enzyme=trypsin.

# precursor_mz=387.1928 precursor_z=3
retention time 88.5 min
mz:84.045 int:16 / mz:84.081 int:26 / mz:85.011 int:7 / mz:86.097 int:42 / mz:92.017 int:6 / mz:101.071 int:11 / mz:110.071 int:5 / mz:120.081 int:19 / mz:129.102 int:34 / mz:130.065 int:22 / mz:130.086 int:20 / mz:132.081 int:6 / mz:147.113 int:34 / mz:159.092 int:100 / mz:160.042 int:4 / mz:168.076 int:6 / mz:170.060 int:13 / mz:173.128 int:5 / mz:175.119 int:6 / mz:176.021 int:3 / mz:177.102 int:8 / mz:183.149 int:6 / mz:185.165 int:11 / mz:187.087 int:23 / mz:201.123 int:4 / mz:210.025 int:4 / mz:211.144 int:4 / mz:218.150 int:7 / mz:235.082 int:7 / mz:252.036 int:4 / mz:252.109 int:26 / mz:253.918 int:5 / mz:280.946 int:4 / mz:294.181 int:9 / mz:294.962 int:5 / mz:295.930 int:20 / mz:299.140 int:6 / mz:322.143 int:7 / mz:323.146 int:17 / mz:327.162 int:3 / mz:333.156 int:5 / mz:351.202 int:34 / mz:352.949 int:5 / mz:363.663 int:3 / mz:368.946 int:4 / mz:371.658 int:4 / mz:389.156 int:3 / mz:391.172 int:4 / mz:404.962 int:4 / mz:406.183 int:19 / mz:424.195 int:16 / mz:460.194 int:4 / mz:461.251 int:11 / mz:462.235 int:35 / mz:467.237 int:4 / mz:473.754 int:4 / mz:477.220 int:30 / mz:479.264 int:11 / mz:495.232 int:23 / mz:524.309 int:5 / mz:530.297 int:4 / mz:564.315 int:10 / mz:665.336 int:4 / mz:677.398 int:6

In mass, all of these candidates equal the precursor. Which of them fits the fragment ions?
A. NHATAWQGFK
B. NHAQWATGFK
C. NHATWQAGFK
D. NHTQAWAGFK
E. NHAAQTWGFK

Choose A, NHATAWQGFK.

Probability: 99%
Peak labels:
immonium Q-17: 84.045
immonium K-17: 84.081
immonium Q: 101.071
immonium H: 110.071
immonium F: 120.081
y1-18: 129.102
y1-17: 130.086
y1: 147.113
immonium W: 159.092
b2-17: 235.082
b2: 252.109
y2: 294.181
b3: 323.146
internal QGF: 333.156
y3: 351.202
b4-18: 406.183
b4: 424.195
y4-18: 461.251
y4-17: 462.235
a5: 467.237
b5-18: 477.220
y4: 479.264
b5: 495.232
y5: 665.336